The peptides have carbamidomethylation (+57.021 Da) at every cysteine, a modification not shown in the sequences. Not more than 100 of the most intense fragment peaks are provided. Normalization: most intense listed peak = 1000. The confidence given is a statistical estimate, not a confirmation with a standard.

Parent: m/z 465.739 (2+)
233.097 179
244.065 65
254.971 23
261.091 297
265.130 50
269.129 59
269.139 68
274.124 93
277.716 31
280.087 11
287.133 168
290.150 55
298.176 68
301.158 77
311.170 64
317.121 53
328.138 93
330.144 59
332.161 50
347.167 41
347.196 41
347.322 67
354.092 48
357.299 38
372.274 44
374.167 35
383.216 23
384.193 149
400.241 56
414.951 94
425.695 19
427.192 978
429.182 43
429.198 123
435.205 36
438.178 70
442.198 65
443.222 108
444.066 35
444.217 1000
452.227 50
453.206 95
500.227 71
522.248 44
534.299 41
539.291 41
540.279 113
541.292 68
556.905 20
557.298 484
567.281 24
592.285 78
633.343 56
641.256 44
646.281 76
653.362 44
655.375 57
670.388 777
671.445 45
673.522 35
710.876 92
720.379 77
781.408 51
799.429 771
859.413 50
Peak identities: 290.150: y2, 347.167: y3, 444.217: y4, 557.298: y5, 670.388: y6, 799.429: y7, 261.091: b2, 374.167: b3, 330.144: y3-NH3, 427.192: y4-NH3, 539.291: y5-H2O, 540.279: y5-NH3, 653.362: y6-NH3, 781.408: y7-H2O, 233.097: a2
Suggested sequence: MELLPGDR
Confidence: 99%
Chemical formula: C39H67N11O13S; Share of listed intensity explained: 62%; Bond coverage: 6 of 7; Neutral mass: 929.463 Da; Residues the ladder does not order: D7-R8

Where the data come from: Protein digestion was performed with trypsin. The data come from timsTOF Pro.